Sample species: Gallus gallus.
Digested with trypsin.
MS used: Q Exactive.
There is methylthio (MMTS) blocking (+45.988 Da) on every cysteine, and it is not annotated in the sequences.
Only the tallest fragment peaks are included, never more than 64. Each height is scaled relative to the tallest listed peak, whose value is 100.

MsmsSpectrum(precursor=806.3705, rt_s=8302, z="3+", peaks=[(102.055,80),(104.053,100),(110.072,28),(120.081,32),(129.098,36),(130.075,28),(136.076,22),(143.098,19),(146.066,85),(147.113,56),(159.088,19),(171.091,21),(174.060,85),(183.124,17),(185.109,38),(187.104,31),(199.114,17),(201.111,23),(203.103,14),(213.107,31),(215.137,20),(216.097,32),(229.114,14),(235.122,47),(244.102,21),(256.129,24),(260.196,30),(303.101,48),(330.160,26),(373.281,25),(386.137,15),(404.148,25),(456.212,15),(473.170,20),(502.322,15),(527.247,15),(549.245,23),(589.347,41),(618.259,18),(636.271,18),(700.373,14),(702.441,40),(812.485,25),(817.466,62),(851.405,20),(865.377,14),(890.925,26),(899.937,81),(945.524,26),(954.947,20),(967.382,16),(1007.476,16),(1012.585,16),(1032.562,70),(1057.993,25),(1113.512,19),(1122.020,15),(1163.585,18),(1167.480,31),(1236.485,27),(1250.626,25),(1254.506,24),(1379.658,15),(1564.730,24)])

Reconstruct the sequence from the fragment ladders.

A neutral mass of 2416.090 Da follows from the precursor at m/z 806.3705 with charge 3+.

y ladder (C-terminus first), start = water + proton (19.018):
y1 147.113: +128.095 = K
y2 260.196: +113.083 = L/I
y3 373.281: +113.085 = L/I
y4 502.322: +129.041 = E
y5 589.347: +87.025 = S
y6 702.441: +113.094 = L/I
y7 817.466: +115.025 = D
y8 945.524: +128.058 = Q
y9 1032.562: +87.038 = S
y10 1163.585: +131.023 = M
y11 1250.626: +87.041 = S
y12 1379.658: +129.032 = E
y14 1564.730: +185.072 = a gap consistent with A + N, or G + Q
MH+ minus the last y ion: 852.37 = an unresolved gap

b series, N-terminal residue first, counted from a proton (1.007):
b1 174.060: +173.053 = M with the terminal +42.01
b2 303.101: +129.041 = E
b3 404.148: +101.047 = T
b 967.382: +563.234 = an unresolved gap
b 1167.480: +200.098 = a gap consistent with A + E, or L/I + S, or T + V
b 1254.506: +87.026 = S

Across the two ladders, b 404.148 to the complement of y 1564.730: 449.23 = an unresolved gap
Across the two ladders, b 967.382 to the complement of y 1564.730: 114.01 = N
Across the two ladders, b 967.382 to the complement of y 1379.658: 71.06 = A

Combined: (ac)-MET[gap 449.23]NAESMSQDLSELLK. These steps give only the mass of each gap. I and L are not distinguished.

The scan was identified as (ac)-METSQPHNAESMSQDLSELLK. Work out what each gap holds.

- SQPH: calculated 449.202, observed 449.23
Whole peptide: calculated 2416.089 Da, measured 2416.090.

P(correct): 0.99
Peak annotations: imm M 104.053, a1 146.066, b1 174.060, y16(2+) 899.937, imm E 102.055, y9 1032.562, y7 817.466, y1 147.113, b2 303.101, y5 589.347, y6 702.441, internal-SQ 216.097, b10 1167.480, y2 260.196, imm H 110.072, b11-18 1236.485, y16-18(2+) 890.925, y8 945.524, y19(2+) 1057.993, b3 404.148, y11 1250.626, y3 373.281, y14 1564.730, b11 1254.506, internal-PHNAE 549.245, y15(2+) 851.405, b4-18 473.170, y17-18(2+) 954.947, y20-18(2+) 1113.512, y10 1163.585, internal-PHNAES 636.271, b8 967.382, y18(2+) 1007.476, b3-18 386.137, y4 502.322, y12 1379.658